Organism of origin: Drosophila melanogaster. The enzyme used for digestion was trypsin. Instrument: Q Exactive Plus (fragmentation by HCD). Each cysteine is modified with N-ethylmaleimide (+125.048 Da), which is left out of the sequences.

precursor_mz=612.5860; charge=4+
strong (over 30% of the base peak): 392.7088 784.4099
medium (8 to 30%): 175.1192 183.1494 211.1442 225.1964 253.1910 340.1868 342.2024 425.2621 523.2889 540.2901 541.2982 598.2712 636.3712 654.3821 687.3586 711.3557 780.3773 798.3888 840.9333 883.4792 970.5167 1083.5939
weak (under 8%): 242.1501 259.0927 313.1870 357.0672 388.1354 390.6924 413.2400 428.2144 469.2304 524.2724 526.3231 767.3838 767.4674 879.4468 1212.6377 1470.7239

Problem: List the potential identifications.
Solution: {"QALLDLIPIEEELSVPFDLHR": "high"}

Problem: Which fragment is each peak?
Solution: 175.12 [y1]; 183.15 [int(IP-CO)]; 211.14 [int(IP)]; 259.09 [int(EE)]; 313.19 [b3]; 340.19 [int(PIE)]; 342.20 [int(LLD)]; 388.14 [int(EEE)]; 392.71 [y6 2+]; 413.24 [int(ALLD)]; 425.26 [y3]; 469.23 [int(PIEE)]; 523.29 [b5-H2O]; 524.27 [b5-NH3]; 540.29 [y4]; 541.30 [b5]; 598.27 [int(PIEEE)]; 636.37 [b6-H2O]; 654.38 [b6]; 687.36 [y5]; 711.36 [int(PIEEEL)]; 767.38 [y6-NH3]; 767.47 [b7]; 784.41 [y6]; 840.93 [y14 2+]; 883.48 [y7]; 970.52 [y8]; 1083.59 [y9]; 1212.64 [y10]; 1470.72 [y12]

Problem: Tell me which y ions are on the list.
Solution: y1, y3, y4, y5, y6, y7, y8, y9, y10, y12 and y14.

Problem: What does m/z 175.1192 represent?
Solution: m/z 175.1192 = y1; the last residue (R), charge 1+.